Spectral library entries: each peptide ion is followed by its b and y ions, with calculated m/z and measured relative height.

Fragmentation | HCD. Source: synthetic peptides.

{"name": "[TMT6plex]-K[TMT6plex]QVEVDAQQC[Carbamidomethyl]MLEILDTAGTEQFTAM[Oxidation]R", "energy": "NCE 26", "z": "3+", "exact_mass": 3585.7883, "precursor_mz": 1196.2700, "ms2": [[175.1190, 40, "y1"], [322.1544, 40, "y2"], [393.1915, 50, "y3"], [472.3025, 20, "b4++"], [494.2391, 90, "y4"], [579.3502, 170, "b6++"], [587.4281, 20, "b1"], [641.3076, 80, "y5"], [678.8980, 60, "b8++"], [742.9273, 110, "b9++"], [769.3661, 110, "y6"], [814.5551, 20, "b3"], [822.9426, 220, "b10++"], [888.4629, 310, "b11++"], [898.4088, 90, "y7"], [943.5977, 30, "b4"], [945.0049, 430, "b12++"], [999.4564, 120, "y8"], [1009.5262, 999, "b13++"], [1042.6661, 50, "b5"], [1056.4779, 529, "y9"], [1066.0682, 789, "b14++"], [1122.6102, 490, "b15++"], [1127.5150, 240, "y10"], [1157.6930, 80, "b6"], [1180.1238, 410, "b16++"], [1228.5626, 240, "y11"], [1230.6476, 230, "b17++"], [1266.1661, 180, "b18++"], [1294.6769, 80, "b19++"], [1343.5896, 410, "y12"], [1345.2007, 50, "b20++"], [1356.7887, 40, "b8"], [1409.7220, 50, "b21++"], [1456.6737, 380, "y13"], [1473.7512, 50, "b22++"], [1484.8473, 40, "b9"], [1569.7577, 140, "y14"], [1698.8003, 90, "y15"], [1811.8844, 40, "y16"]]}

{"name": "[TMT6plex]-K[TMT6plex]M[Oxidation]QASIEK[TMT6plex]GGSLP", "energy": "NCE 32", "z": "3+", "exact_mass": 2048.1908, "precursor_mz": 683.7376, "ms2": [[116.0706, 999, "y1"], [229.1547, 375, "y2"], [294.2177, 250, "b1++"], [367.7354, 250, "b2++"], [431.7647, 375, "b3++"], [467.2832, 624, "b4++"], [510.7993, 624, "b5++"], [567.3413, 250, "b6++"], [587.4281, 250, "b1"], [631.8625, 375, "b7++"], [787.4875, 250, "y6"], [911.0290, 500, "b11++"], [916.5301, 749, "y7"], [967.5710, 250, "b12++"], [1116.6462, 375, "y9"]]}

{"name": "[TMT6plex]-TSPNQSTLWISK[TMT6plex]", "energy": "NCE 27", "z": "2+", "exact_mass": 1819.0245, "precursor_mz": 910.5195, "ms2": [[331.2179, 529, "b1"], [376.2757, 440, "y1"], [418.2499, 899, "b2"], [463.3078, 999, "y2"], [576.3918, 509, "y3"], [629.3456, 120, "b4"], [701.8983, 90, "y10++"], [745.4142, 140, "y11++"], [757.4042, 240, "b5"], [762.4711, 589, "y4"], [844.4362, 190, "b6"], [875.5552, 290, "y5"], [945.4839, 260, "b7"], [976.6029, 200, "y6"], [1058.5680, 470, "b8"], [1063.6349, 260, "y7"], [1191.6935, 90, "y8"], [1244.6472, 380, "b9"], [1357.7313, 410, "b10"], [1402.7892, 619, "y10"], [1444.7633, 100, "b11"], [1489.8212, 250, "y11"]]}